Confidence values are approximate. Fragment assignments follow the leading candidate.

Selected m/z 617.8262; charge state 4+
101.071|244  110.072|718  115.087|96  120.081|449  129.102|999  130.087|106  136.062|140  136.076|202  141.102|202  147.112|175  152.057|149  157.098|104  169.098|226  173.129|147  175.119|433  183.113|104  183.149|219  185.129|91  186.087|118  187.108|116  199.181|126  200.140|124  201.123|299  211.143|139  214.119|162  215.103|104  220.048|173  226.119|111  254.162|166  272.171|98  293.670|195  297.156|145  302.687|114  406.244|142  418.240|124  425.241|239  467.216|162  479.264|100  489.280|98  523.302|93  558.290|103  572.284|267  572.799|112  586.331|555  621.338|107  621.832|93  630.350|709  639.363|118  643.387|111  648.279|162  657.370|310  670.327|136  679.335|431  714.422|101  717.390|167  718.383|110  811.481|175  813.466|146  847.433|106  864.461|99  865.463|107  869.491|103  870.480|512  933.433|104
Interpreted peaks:
m/z 175.119: y1 +R
m/z 418.240: y4 +GVS
m/z 489.280: y5 +A
m/z 586.331: y6 +P
m/z 293.670: y6^2
m/z 657.370: y7 +A
m/z 813.466: y9 +GV
m/z 870.480: y10 +G
m/z 933.433: b8
m/z 467.216: b8^2
m/z 572.284: b10^2 +PL
m/z 621.832: b11^2 +V
m/z 679.335: b12^2 +D
m/z 639.363: y7-H2O
m/z 523.302: b10-H3PO4^2
m/z 630.350: b12-H3PO4^2
m/z 670.327: b12-H2O^2
m/z 214.119: int. GGV
m/z 226.119: int. GAP
m/z 297.156: int. APAG
m/z 425.241: int. PLVD
m/z 101.071: imm. Q
Best match: ERRPS[+79.9663]VGAPLVDIQGGVAPAGVSR
Posterior probability: 0.90
Not ruled out: nothing close
Mods: phosphorylation on S5
Chemical formula: C102H175N34O35P
Monoisotopic mass: 2467.2697 Da
Precursor mass error: +2.4 ppm
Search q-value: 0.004
Protein: Alpha-1,4 glucan phosphorylase (NCU07027, Q7S9A9)
Organism: Neurospora crassa
Order not shown by the fragments: E1-A8, P9-L10, I13-Q14, G16-V17, G21-S23

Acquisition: The biological source of the sample is Neurospora crassa. Protease: trypsin. What were the spectra measured on? Q Exactive.